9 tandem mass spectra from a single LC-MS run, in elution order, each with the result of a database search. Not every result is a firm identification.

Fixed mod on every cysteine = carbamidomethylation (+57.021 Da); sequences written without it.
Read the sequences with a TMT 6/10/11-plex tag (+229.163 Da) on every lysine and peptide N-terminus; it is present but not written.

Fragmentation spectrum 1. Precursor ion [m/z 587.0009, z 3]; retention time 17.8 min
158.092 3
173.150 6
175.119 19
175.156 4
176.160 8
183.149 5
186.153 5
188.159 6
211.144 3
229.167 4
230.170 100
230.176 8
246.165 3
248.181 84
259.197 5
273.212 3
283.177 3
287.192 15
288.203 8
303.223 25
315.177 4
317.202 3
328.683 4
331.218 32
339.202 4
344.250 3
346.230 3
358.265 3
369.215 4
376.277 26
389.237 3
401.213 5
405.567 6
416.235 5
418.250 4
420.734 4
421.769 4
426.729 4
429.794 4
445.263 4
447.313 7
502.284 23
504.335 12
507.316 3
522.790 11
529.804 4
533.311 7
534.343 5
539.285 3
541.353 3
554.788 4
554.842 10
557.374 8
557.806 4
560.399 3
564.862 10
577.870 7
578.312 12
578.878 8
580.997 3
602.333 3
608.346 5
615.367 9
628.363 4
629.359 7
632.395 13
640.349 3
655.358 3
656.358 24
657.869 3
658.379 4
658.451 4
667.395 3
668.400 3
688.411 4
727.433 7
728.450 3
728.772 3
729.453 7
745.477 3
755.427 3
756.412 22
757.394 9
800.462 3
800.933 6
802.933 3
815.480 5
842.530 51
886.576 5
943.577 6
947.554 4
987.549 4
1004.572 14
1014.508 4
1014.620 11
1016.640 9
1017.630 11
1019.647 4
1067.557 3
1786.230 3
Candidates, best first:
* SQGMLALSISPNRR (prob. 0.30)
Ion assignments:
175.12	y1
331.22	y2
315.18	y5^2
657.87	y12^2
317.20	b1
445.26	b2
502.28	b3
158.09	y1-17
554.84	y10-18^2
581.00	parent-18^3
230.17	intact tag

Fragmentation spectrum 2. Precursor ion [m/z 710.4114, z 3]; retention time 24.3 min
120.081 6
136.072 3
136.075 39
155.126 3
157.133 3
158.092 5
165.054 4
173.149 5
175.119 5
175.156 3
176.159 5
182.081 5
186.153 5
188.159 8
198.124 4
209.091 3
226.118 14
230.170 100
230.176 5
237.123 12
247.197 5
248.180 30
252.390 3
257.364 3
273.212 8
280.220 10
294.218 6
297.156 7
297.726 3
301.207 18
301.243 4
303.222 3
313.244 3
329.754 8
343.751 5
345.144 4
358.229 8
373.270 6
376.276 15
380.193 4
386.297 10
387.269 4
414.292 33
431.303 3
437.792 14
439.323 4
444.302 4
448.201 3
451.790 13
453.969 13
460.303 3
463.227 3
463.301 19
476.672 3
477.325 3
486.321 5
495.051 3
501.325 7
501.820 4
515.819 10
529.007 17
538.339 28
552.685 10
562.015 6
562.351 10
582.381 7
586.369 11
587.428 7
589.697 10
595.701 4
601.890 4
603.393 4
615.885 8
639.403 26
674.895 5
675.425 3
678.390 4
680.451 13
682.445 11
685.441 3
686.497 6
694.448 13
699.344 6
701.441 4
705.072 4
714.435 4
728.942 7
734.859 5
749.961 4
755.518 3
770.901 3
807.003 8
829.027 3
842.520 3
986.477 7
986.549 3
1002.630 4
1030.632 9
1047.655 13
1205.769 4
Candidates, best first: no confident match

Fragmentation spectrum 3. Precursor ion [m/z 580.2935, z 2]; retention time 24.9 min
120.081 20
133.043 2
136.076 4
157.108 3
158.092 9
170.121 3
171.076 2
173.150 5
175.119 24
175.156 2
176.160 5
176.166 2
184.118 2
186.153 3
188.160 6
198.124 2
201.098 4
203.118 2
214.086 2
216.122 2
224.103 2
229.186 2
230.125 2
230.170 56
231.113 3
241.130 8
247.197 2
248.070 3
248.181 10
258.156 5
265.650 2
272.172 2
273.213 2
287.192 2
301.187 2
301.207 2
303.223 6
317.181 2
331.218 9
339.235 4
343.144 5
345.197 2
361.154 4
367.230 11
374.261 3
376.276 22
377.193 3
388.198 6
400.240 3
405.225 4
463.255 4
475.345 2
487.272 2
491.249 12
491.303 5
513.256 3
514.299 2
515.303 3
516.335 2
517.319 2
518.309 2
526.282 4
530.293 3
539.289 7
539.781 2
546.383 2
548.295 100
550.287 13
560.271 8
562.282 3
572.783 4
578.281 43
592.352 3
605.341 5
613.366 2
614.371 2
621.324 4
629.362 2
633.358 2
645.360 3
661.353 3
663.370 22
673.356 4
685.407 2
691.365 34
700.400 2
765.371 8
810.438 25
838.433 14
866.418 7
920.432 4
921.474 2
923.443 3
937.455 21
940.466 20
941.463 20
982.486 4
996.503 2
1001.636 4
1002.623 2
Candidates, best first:
* TCSLFM[+15.9949]R (prob. 0.75)
Ion assignments:
175.12	y1
331.22	b1
491.25	b2
578.28	b3
691.37	b4
838.43	b5
157.11	y1-18
158.09	y1-17
258.16	y2-64
405.23	y3-64
518.31	y4-64
605.34	y5-64
765.37	y6-64
560.27	b3-18
673.36	b4-18
921.47	b6-64
303.22	a1
463.26	a2
550.29	a3
663.37	a4
810.44	a5
548.30	parent-64^2
343.14	int. CSL-18
361.15	int. CSL
120.08	imm(F)
133.04	imm(C(cam))
230.17	intact tag

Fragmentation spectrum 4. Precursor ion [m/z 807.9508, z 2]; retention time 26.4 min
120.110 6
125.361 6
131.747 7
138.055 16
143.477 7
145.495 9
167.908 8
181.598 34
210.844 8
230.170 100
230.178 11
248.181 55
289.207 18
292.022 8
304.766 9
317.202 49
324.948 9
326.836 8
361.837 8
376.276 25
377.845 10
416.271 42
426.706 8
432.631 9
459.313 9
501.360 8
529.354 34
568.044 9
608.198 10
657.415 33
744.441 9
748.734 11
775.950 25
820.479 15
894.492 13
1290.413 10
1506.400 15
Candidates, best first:
* SVLQYNSAM[+15.9949]K (prob. 0.85)
Ion assignments:
376.28	y1
317.20	b1
416.27	b2
529.35	b3
657.42	b4
820.48	b5
459.31	y2-64
894.49	y6-64
289.21	a1
501.36	a3
775.95	parent-64^2
230.17	intact tag

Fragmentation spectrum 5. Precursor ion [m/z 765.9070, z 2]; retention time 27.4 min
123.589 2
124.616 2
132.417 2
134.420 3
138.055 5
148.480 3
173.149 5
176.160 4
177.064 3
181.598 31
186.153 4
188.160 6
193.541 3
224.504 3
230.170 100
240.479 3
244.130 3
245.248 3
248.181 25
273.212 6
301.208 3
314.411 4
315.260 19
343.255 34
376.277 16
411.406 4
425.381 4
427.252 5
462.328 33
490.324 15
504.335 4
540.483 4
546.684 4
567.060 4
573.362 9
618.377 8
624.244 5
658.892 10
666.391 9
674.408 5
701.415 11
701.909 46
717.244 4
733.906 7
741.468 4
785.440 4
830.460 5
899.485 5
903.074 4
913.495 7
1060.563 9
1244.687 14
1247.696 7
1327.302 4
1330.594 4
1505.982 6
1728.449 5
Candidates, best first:
* LFM[+15.9949]EM[+15.9949]NQK (prob. 0.65)
Ion assignments:
376.28	y1
504.34	y2
618.38	y3
343.26	b1
490.32	b2
701.42	y4-64
830.46	y5-64
573.36	b3-64
315.26	a1
462.33	a2
733.91	parent-64^2
230.17	intact tag

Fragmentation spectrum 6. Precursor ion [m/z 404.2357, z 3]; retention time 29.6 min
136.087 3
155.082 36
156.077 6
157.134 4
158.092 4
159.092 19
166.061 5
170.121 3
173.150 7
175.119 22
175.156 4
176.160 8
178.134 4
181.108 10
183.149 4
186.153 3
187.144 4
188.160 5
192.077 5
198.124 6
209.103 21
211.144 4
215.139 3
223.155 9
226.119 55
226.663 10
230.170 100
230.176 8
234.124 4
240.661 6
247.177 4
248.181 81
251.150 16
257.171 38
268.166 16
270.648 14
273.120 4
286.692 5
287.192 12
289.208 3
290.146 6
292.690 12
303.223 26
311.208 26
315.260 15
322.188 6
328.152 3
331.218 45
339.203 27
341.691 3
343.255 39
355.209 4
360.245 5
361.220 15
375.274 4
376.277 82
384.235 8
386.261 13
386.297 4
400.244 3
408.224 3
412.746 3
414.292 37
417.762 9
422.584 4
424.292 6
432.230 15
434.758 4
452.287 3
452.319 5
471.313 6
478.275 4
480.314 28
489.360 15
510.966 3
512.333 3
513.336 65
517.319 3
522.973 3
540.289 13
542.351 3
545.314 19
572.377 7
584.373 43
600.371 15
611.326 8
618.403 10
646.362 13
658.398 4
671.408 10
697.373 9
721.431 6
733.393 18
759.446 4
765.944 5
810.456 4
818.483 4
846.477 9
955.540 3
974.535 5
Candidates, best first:
* IAWAHLDR (prob. 0.65)
Ion assignments:
175.12	y1
290.15	y2
540.29	y4
270.65	y4^2
611.33	y5
343.26	b1
414.29	b2
600.37	b3
671.41	b4
158.09	y1-17
273.12	y2-17
315.26	a1
386.30	a2
572.38	a3
159.09	imm(W)
230.17	intact tag

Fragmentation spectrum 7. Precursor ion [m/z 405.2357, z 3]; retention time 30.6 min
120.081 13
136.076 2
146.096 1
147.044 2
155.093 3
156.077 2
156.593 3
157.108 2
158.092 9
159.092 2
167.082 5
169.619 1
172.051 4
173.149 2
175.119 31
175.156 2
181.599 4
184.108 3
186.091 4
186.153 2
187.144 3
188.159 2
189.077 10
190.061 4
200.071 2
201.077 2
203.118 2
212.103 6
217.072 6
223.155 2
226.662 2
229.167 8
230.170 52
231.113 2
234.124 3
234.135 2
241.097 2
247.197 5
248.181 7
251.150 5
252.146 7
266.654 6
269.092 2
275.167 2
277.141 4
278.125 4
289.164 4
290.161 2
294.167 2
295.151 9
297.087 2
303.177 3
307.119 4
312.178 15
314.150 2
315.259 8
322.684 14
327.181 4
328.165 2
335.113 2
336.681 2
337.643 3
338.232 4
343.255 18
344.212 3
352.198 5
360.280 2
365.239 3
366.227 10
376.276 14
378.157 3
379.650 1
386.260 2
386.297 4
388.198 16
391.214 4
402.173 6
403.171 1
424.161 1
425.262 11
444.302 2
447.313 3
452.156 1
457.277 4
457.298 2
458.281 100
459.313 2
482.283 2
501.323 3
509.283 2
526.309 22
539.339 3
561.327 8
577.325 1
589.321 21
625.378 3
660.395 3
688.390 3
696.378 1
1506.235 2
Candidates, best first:
* LDMVTLHR (prob. 0.98)
Ion assignments:
175.12	y1
312.18	y2
156.59	y2^2
425.26	y3
526.31	y4
625.38	y5
343.26	b1
458.28	b2
589.32	b3
688.39	b4
157.11	y1-18
158.09	y1-17
294.17	y2-18
295.15	y2-17
509.28	y4-17
315.26	a1
561.33	a3
660.40	a4
223.16	int. LH-28
251.15	int. LH
352.20	int. TLH
230.17	intact tag

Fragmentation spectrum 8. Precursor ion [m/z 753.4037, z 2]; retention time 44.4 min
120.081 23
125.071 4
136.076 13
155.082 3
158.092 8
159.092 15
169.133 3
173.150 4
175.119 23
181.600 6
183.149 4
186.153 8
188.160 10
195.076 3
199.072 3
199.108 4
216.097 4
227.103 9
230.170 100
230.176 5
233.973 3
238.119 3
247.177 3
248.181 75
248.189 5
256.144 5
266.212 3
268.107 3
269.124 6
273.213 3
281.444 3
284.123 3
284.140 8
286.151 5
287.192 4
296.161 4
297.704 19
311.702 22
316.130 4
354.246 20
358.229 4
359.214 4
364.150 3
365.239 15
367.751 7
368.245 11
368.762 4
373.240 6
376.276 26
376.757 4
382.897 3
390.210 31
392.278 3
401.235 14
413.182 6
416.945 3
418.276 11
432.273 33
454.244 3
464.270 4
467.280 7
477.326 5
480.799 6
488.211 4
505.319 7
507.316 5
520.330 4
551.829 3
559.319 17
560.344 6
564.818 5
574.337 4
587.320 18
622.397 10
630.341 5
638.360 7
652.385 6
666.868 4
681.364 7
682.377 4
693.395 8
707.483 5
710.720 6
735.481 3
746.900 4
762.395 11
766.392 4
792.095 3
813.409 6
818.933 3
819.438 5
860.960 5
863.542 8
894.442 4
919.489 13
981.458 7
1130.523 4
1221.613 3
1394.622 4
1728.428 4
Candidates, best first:
* GNWPEWMK (prob. 0.80)
Ion assignments:
376.28	y1
507.32	y2
693.40	y3
919.49	y5
287.19	b1
401.24	b2
587.32	b3
813.41	b5
1130.52	b7
373.24	a2
559.32	a3
159.09	imm(W)
230.17	intact tag

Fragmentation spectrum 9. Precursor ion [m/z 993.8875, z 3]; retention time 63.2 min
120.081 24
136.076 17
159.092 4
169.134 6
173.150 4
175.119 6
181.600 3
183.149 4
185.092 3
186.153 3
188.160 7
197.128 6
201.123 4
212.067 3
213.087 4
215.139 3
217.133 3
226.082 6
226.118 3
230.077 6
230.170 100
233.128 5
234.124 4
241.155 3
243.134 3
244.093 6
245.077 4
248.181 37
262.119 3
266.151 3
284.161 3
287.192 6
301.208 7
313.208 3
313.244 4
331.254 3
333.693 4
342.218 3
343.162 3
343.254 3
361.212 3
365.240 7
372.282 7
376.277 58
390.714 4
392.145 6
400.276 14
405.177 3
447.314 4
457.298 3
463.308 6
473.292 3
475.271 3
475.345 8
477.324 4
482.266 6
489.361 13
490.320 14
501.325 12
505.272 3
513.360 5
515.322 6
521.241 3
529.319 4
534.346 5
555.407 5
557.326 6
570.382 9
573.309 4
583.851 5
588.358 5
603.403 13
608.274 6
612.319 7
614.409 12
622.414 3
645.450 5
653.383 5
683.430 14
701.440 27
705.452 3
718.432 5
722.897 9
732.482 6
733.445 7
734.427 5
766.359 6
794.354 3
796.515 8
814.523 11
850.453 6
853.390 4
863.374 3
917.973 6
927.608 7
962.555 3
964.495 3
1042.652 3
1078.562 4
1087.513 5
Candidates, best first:
* AVTLSILNDNENFVLDPYSGVIK (prob. 0.98)
Ion assignments:
376.28	y1
489.36	y2
645.45	y4
732.48	y5
301.21	b1
400.28	b2
501.33	b3
614.41	b4
701.44	b5
814.52	b6
927.61	b7
683.43	b5-18
796.52	b6-18
372.28	a2
343.16	int. LND
405.18	int. PYSG
120.08	imm(F)
136.08	imm(Y)
230.17	intact tag

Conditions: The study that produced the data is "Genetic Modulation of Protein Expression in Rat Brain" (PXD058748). This sample is of Rattus norvegicus origin. Sample conditions: material: whole brain. The digesting enzyme was trypsin. Acquisition: HCD on Orbitrap Fusion.